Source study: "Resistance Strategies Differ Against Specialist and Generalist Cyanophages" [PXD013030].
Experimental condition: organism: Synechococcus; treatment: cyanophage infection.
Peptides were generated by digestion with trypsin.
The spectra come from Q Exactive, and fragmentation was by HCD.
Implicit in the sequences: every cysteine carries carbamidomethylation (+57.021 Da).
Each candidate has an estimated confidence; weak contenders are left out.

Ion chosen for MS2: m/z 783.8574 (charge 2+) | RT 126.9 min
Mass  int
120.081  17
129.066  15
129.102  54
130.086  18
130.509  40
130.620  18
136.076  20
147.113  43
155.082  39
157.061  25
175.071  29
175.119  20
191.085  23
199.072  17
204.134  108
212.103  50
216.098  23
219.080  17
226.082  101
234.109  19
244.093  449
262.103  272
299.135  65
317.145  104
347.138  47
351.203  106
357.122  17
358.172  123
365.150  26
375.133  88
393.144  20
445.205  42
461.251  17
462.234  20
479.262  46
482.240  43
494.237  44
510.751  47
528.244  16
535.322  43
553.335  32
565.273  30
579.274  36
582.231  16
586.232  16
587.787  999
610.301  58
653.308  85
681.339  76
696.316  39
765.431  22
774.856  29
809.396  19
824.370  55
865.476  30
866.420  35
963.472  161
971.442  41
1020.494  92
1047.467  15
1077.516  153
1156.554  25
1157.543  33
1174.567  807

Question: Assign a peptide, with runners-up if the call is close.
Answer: SSSMPGGPGQAMQFGK
Assignment confidence: firm
Other possibilities: n/a

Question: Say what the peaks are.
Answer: imm(F) at 120.081, y1-H2O at 129.102, y1-NH3 at 130.086, y1 at 147.113, internal-PG at 155.082, b2-H2O at 157.061, b2 at 175.071, internal-SM-CO at 191.085, y2 at 204.134, internal-PGG at 212.103, internal-SM at 219.080, a3 at 234.109, b3-H2O at 244.093, b3 at 262.103, y3 at 351.203, a4 at 365.150, b4-H2O at 375.133, b4 at 393.144, y4-H2O at 461.251, y4-NH3 at 462.234, y4 at 479.262, y9 2+ at 482.240, internal-PGGPGQ at 494.237, y10 2+ at 510.751, y12-NH3 2+ at 579.274, b7-H2O at 586.232, y12 2+ at 587.787, y5 at 610.301, y13 2+ at 653.308, y6 at 681.339, parent-H2O 2+ at 774.856, y7 at 809.396, y8 at 866.420, y9 at 963.472, y10 at 1020.494, y11 at 1077.516, y12-NH3 at 1157.543, y12 at 1174.567

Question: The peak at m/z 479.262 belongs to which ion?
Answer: The ion y4 accounts for m/z 479.262: the last 4 residues (QFGK), charge 1+.

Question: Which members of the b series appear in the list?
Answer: b2, b3 and b4.

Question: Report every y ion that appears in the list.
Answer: y1, y2, y3, y4, y5, y6, y7, y8, y9, y10, y11, y12 and y13.

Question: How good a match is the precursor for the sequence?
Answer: That is an error of +2.3 ppm, since the calculated m/z is 783.8556.